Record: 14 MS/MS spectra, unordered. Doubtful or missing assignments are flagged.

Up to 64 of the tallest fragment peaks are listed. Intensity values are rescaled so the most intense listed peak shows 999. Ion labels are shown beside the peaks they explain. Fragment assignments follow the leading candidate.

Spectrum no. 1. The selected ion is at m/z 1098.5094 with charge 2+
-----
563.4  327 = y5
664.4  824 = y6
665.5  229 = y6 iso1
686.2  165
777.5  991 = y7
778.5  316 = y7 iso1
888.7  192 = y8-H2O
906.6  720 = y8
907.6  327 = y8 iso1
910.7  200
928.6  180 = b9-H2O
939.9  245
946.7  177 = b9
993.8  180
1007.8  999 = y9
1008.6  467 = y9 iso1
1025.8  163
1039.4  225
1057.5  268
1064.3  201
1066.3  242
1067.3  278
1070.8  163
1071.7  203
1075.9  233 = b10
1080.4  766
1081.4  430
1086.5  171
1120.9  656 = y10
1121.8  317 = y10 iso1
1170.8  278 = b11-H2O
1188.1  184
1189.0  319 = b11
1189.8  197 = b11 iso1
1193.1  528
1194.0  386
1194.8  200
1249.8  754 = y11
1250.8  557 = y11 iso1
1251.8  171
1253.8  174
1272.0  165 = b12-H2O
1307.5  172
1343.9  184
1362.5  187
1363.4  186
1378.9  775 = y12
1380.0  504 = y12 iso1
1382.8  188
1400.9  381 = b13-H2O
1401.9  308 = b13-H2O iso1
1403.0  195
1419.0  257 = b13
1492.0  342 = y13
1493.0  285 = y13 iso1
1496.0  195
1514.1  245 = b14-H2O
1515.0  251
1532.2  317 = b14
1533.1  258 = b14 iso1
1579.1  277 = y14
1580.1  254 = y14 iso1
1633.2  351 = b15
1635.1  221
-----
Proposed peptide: STLADESLEELTEITGDEDK via the M+1 peak
How sure: secure, 99%

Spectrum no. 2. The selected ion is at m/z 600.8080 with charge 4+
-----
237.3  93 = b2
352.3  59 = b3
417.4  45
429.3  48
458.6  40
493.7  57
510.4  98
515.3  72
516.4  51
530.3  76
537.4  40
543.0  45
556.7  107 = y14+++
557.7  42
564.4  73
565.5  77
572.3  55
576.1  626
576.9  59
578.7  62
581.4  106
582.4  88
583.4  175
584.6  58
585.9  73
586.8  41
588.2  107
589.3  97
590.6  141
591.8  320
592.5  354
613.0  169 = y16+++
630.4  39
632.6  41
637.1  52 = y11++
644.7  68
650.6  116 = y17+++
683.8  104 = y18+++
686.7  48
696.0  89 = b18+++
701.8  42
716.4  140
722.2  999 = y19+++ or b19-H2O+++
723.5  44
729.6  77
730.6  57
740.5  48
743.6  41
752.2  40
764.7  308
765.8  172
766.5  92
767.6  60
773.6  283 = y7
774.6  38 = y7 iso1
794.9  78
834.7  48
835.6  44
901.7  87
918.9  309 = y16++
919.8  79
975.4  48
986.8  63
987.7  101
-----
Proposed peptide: VHDVLPAHEEIKEEESIEPAK via the M+1 peak
How sure: secure, 99%

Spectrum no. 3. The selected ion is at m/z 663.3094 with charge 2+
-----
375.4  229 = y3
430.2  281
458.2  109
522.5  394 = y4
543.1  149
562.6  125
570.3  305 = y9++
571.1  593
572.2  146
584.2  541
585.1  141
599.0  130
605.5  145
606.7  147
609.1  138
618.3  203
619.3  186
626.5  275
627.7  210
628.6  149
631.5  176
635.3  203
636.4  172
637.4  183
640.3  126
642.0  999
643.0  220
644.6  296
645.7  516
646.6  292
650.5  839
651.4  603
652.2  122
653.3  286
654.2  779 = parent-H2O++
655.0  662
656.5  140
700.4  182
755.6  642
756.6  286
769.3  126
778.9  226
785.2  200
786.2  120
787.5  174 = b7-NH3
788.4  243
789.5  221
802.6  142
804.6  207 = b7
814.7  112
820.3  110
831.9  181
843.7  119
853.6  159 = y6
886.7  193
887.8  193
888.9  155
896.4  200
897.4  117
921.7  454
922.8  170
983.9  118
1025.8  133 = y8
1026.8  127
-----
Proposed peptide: ADNGDW(diox)IFSLR
How sure: probable, 90%
Precursor mass error: -0.4 ppm

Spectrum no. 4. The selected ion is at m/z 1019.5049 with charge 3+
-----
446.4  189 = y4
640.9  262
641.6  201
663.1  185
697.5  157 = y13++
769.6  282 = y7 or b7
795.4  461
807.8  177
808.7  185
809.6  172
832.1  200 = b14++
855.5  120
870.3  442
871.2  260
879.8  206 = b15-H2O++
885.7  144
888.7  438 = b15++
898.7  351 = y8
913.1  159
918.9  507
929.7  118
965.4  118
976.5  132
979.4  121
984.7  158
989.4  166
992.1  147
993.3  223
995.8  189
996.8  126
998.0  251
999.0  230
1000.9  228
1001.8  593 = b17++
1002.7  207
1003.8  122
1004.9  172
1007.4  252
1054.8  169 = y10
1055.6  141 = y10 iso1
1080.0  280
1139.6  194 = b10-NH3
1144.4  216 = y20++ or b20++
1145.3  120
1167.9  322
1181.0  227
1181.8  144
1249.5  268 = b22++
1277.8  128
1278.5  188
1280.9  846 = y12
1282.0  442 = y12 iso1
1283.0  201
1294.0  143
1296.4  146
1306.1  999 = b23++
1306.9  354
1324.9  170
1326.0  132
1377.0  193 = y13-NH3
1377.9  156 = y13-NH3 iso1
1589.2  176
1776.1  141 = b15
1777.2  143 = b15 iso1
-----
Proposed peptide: KPVVEESEEEDDFELPEGVEPLLPTTK via the M+1 peak
How sure: probable, 90%

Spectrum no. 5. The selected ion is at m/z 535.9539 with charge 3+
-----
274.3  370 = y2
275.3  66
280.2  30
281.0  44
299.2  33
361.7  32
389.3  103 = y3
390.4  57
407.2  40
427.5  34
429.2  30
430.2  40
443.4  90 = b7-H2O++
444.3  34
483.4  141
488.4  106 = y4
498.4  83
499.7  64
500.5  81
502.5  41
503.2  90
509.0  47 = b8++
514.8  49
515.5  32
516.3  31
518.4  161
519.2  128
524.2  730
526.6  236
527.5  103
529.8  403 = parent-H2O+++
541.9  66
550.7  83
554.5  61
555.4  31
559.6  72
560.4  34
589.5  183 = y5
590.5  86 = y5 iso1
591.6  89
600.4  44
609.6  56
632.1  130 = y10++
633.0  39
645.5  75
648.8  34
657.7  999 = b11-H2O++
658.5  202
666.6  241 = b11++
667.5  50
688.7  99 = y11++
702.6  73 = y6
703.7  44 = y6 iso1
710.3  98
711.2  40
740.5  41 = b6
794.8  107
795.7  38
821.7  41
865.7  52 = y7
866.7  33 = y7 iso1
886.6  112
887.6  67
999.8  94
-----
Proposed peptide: QTIPHYYLTVDVR via the M+1 peak
How sure: secure, 99%

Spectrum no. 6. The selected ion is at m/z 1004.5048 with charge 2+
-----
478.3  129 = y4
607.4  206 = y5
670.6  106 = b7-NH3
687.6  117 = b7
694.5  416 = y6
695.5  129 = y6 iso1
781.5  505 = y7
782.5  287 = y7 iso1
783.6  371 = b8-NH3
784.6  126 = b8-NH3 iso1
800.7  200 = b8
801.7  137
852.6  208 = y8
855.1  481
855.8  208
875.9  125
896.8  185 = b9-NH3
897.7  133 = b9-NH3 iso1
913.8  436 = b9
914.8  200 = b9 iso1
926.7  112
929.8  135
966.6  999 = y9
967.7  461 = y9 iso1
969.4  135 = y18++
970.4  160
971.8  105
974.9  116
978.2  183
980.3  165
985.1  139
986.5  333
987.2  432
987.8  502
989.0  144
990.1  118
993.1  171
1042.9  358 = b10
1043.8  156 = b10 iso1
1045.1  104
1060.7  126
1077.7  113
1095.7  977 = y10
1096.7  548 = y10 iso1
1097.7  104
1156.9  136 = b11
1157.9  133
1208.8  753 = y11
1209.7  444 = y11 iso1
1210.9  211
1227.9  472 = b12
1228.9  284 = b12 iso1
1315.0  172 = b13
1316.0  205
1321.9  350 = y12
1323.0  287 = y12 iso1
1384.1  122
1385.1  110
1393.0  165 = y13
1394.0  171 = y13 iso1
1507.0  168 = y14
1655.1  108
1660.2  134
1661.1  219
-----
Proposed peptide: AAVLFNALLENASSEESSR
How sure: secure, 99%
Precursor mass error: +2.1 ppm

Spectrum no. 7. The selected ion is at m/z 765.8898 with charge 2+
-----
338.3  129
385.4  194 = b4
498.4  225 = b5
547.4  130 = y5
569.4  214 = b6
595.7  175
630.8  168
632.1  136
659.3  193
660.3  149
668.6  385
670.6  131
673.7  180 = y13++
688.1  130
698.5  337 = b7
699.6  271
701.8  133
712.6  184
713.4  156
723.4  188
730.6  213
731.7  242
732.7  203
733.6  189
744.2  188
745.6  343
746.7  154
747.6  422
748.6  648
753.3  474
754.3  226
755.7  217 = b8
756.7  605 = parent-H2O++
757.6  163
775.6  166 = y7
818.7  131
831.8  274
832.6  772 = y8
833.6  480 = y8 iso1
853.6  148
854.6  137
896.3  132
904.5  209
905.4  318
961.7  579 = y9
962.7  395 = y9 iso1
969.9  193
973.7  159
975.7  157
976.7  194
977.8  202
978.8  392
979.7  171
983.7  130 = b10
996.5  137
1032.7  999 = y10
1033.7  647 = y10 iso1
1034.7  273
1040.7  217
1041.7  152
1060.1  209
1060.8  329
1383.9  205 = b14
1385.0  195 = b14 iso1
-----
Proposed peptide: ALEAIAEGDLDEGVK via the M+1 peak
How sure: secure, 99%

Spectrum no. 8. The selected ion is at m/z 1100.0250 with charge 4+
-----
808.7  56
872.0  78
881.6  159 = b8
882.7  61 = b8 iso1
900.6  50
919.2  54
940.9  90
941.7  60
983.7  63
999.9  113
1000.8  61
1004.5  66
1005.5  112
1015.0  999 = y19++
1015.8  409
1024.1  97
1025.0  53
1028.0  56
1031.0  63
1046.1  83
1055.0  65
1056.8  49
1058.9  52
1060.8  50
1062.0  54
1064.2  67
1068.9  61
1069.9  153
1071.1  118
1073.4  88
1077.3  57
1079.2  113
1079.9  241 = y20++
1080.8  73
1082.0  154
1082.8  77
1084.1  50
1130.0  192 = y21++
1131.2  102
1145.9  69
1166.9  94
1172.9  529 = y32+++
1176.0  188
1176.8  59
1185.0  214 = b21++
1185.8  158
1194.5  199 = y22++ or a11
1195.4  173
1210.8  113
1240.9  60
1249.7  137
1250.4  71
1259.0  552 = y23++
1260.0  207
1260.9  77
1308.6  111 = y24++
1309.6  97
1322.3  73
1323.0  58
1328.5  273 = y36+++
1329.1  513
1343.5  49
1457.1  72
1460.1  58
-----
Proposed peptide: AVDQPEQIPEDKTEAEVEETEPN(deam)AEETLAAETVDKVPESK via the M+1 peak
How sure: favoured, 65%
Runners-up: AVDQPEQIPEDKTEAEVEETEPNAEETLAAETVDKVPESK via the M+2 peak (outside chance, 10%); something unlisted (outside chance, 25%)

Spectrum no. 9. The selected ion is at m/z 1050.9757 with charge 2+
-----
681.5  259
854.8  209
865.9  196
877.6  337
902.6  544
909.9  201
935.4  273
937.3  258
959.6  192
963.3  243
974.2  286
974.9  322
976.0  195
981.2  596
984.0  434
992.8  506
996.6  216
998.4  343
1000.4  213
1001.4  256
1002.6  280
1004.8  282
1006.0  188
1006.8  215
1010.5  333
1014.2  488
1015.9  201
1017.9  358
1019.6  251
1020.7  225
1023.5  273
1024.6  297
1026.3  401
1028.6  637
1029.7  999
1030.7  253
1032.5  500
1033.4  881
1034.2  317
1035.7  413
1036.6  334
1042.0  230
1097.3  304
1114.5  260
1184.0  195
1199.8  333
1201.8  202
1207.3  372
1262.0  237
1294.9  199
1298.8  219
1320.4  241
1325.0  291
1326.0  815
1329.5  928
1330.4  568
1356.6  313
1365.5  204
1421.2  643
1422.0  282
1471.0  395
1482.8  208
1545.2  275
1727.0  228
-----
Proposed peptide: unidentified

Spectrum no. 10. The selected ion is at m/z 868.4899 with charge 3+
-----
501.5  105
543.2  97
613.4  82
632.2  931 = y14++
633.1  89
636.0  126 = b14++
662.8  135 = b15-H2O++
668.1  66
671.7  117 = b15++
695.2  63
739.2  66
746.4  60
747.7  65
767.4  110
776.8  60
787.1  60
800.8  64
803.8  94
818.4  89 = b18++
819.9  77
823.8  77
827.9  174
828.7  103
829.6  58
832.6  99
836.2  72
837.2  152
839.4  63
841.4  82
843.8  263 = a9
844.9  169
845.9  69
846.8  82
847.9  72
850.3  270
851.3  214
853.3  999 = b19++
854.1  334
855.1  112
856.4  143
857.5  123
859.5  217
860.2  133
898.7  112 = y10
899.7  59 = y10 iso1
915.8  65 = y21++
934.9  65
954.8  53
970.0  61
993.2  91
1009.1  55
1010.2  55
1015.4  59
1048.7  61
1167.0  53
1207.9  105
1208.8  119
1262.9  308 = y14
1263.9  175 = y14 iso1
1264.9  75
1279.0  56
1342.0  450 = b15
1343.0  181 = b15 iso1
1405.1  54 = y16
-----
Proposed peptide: SVPAPKPPPAASVAAPPVAAPAAAPVSSK
How sure: outside chance, 30%
Runners-up: something unlisted (favoured, 70%)

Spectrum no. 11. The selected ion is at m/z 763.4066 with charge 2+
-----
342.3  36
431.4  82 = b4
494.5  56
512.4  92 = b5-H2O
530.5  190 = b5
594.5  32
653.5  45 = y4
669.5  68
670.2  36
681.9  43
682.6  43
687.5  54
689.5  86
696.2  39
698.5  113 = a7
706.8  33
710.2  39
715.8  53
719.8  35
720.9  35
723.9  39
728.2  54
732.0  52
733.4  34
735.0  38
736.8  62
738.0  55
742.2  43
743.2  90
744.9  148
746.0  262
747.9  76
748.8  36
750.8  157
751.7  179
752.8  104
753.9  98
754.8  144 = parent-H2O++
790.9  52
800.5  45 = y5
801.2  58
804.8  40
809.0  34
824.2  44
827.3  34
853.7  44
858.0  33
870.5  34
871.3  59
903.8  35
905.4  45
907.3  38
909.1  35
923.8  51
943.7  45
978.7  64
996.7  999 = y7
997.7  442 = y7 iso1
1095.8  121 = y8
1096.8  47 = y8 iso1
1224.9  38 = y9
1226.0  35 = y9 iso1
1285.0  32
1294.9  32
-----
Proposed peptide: STLEVPVFW(diox)FIR
How sure: favoured, 80%
Runners-up: something unlisted (outside chance, 20%)

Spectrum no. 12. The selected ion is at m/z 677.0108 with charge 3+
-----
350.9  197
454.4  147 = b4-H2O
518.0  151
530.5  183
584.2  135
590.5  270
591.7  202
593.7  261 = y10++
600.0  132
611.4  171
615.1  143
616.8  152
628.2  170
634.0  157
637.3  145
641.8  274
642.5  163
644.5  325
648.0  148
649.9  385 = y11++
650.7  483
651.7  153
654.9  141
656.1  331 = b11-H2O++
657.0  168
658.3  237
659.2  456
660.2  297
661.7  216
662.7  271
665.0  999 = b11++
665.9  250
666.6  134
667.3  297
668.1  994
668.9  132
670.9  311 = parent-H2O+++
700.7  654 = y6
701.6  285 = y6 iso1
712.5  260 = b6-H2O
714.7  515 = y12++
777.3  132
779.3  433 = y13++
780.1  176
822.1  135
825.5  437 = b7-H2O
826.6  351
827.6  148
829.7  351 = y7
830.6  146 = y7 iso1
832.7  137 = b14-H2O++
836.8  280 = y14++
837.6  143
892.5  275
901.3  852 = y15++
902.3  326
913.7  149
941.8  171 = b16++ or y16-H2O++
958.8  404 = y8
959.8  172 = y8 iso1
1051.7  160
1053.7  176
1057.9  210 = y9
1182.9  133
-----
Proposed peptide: QVEDEEIKVEEPQQLSK via the M+1 peak
How sure: secure, 99%

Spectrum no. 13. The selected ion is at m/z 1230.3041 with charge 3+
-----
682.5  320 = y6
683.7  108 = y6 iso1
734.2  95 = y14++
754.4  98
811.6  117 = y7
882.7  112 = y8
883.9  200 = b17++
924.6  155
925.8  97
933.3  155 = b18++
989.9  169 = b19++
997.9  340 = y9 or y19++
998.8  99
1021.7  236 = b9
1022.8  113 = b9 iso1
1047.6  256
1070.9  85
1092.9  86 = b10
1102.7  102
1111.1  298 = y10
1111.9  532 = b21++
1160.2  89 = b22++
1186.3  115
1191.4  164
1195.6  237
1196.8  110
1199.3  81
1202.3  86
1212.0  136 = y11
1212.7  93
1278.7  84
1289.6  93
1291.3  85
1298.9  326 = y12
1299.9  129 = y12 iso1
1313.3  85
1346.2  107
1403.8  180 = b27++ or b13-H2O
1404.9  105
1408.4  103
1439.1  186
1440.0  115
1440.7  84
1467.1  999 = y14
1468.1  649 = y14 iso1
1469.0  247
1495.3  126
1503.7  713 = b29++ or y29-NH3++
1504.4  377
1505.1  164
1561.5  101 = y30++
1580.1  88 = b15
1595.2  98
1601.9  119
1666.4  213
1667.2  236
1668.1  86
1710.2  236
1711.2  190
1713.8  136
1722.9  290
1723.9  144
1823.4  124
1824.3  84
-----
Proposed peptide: KEPLVVEEPAEVTASDAVLDQ(deam)PASTLDAEPVELPK via the M+1 peak
How sure: probable, 90%

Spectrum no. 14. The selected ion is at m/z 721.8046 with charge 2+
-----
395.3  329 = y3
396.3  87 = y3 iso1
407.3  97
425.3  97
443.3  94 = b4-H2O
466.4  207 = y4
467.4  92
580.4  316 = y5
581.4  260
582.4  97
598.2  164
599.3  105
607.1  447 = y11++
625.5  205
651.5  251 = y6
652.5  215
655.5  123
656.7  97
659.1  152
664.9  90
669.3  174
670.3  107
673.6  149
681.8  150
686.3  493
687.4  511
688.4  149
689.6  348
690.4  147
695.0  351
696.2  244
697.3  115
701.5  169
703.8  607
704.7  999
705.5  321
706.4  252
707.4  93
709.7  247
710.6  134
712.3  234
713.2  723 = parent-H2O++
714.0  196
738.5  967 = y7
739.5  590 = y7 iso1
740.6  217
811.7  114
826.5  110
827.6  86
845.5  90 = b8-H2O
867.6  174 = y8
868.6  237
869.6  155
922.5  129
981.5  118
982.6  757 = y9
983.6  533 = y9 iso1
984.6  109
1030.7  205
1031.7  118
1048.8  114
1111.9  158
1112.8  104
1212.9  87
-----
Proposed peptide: ETTEN(deam)ESANAGYR
How sure: uncertain, 60%
Runners-up: ETTENESAN(deam)AGYR (outside chance, 30%)

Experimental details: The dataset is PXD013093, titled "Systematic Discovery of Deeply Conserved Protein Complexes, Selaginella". Origin (species): Selaginella moellendorffii. The enzyme used for digestion was trypsin. Instrument for these spectra: Orbitrap Fusion Lumos. Low-resolution MS/MS; allow 0.5 m/z on fragment masses.